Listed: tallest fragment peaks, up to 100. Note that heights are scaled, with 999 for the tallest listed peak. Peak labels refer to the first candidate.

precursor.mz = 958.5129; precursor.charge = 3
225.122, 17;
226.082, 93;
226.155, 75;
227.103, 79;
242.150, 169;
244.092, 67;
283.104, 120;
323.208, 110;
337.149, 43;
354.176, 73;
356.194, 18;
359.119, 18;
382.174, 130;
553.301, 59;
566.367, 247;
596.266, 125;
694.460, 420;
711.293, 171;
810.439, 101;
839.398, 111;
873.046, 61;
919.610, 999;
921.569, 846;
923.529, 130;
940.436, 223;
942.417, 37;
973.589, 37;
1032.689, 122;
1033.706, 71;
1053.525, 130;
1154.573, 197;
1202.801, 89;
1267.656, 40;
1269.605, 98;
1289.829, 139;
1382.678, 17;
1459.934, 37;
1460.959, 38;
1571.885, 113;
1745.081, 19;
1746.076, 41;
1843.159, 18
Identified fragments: [(694.460, "y6+"), (919.610, "y8+"), (1032.689, "y9+"), (1202.801, "y11+"), (1289.829, "y12+"), (1459.934, "y14+"), (1745.081, "y17+"), (873.046, "y17++"), (921.569, "y18++"), (242.150, "b2+"), (356.194, "b3+"), (225.122, "b2-NH3+"), (226.082, "internal NE-H2O"), (226.155, "internal PK"), (244.092, "internal NE"), (323.208, "internal PKP"), (359.119, "internal NED"), (553.301, "internal PPTSGL")]
Best hit: LQNEDSTEDPPTSGLSGLIPKPPVIIR, very likely
Modified residues: none | Molecular formula: C126H209N33O43 | Calculated monoisotopic mass: 2872.5182 Da | Bond coverage: 10 of 26 | Order not fixed by the main ion series: L1-Q2, E4-D9, P11-S13, G14-L15, G17-L18, P20-K21, P22-R27

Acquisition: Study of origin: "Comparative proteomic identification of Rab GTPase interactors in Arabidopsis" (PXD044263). Sample origin: Arabidopsis thaliana. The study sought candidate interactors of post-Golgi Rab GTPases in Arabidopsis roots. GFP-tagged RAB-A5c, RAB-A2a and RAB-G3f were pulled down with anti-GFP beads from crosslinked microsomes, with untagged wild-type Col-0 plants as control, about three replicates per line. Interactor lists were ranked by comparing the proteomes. Conditions of this sample: strain: Col-0; material: roots; treatment: naphthyl acetic acid; dose: 5 µM; time: 3 days after treatment (17 days growth); medium: 0.3x Murashige and Skoog, 1% sucrose, liquid; extract: anti-GFP co-immunoprecipitation of crosslinked microsomes. The protein sample was treated with trypsin for digestion. Analysis was carried out on Q Exactive.